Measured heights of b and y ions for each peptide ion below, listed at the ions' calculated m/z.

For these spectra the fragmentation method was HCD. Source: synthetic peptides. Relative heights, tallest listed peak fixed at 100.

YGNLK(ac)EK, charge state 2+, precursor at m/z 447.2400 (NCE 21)
147.113 ... 20 = y1 / 221.092 ... 42 = b2
276.155 ... 5 = y2 / 335.135 ... 20 = b3
446.261 ... 38 = y3 / 448.219 ... 6 = b4
559.345 ... 24 = y4 / 618.325 ... 4 = b5
673.388 ... 67 = y5 / 730.409 ... 100 = y6
747.367 ... 10 = b6

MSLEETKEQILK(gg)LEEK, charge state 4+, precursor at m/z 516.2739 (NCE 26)
147.113 ... 8 = y1 / 219.080 ... 21 = b2
276.155 ... 19 = y2 / 332.164 ... 2 = b3
380.714 ... 9 = y5 2+ / 405.198 ... 12 = y3
437.256 ... 14 = y6 2+ / 461.206 ... 4 = b4
474.721 ... 1 = b8 2+ / 491.615 ... 7 = y11 3+
493.798 ... 2 = y7 2+ / 518.282 ... 42 = y4
534.630 ... 2 = y12 3+ / 538.750 ... 25 = b9 2+
557.827 ... 2 = y8 2+ / 577.644 ... 15 = y13 3+
590.249 ... 4 = b5 / 595.292 ... 10 = b10 2+
596.313 ... 7 = b14 3+ / 615.339 ... 40 = y14 3+
622.348 ... 2 = y9 2+ / 639.328 ... 6 = b15 3+
644.349 ... 89 = y15 3+ / 651.834 ... 5 = b11 2+
686.396 ... 4 = y10 2+ / 691.297 ... 2 = b6
736.920 ... 16 = y11 2+ / 760.420 ... 60 = y5
772.903 ... 3 = b12 2+ / 801.441 ... 40 = y12 2+
865.962 ... 100 = y13 2+ / 873.504 ... 25 = y6
948.434 ... 2 = b8 / 986.588 ... 4 = y7
1076.493 ... 10 = b9 / 1189.577 ... 3 = b10

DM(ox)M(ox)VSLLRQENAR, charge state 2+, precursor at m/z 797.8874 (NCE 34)
175.119 ... 100 = y1 / 246.156 ... 19 = y2
263.070 ... 31 = b2 / 360.199 ... 72 = y3
387.204 ... 3 = y6 2+ / 410.105 ... 22 = b3
443.746 ... 6 = y7 2+ / 489.242 ... 12 = y4
500.288 ... 38 = y8 2+ / 509.173 ... 6 = b4
543.804 ... 25 = y9 2+ / 593.339 ... 50 = y10 2+
617.300 ... 47 = y5 / 666.856 ... 9 = y11 2+
740.374 ... 50 = y12 2+

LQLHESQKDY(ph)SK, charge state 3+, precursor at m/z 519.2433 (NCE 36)
147.113 ... 16 = y1 / 234.145 ... 18 = y2
242.150 ... 50 = b2 / 360.652 ... 7 = y5 2+
468.197 ... 6 = y7 2+ / 477.174 ... 42 = y3
492.293 ... 5 = b4 / 532.718 ... 6 = y8 2+
540.278 ... 1 = b9 2+ / 592.201 ... 59 = y4
601.248 ... 100 = y9 2+ / 621.336 ... 2 = b5
657.790 ... 54 = y10 2+ / 705.308 ... 2 = b11 2+
708.367 ... 2 = b6 / 720.296 ... 34 = y5
721.819 ... 2 = y11 2+ / 836.426 ... 1 = b7
935.387 ... 41 = y7 / 1064.430 ... 31 = y8
1201.489 ... 7 = y9

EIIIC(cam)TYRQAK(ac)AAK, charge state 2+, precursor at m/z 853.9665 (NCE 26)
147.113 ... 44 = y1 / 218.150 ... 51 = y2
243.134 ... 100 = b2 / 289.187 ... 57 = y3
356.218 ... 75 = b3 / 459.293 ... 29 = y4
469.302 ... 8 = b4 / 619.819 ... 9 = y10 2+
676.361 ... 33 = y11 2+ / 709.877 ... 14 = b11 2+
732.903 ... 46 = y12 2+ / 745.395 ... 13 = b12 2+
780.914 ... 15 = b13 2+ / 789.445 ... 24 = y13 2+
977.553 ... 11 = y8 / 1078.600 ... 27 = y9
1238.631 ... 63 = y10 / 1248.641 ... 40 = b10
1351.715 ... 43 = y11 / 1418.746 ... 35 = b11
1464.799 ... 12 = y12 / 1489.783 ... 28 = b12
1560.820 ... 38 = b13

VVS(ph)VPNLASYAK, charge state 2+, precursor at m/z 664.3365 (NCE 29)
147.113 ... 4 = y1 / 199.144 ... 14 = b2
218.150 ... 2 = y2 / 366.142 ... 7 = b3
381.213 ... 2 = y3 / 432.235 ... 12 = y8 2+
468.245 ... 5 = y4 / 481.769 ... 1 = y9 2+
539.282 ... 4 = y5 / 652.366 ... 2 = y6
863.462 ... 100 = y8 / 962.531 ... 5 = y9
1129.529 ... 15 = y10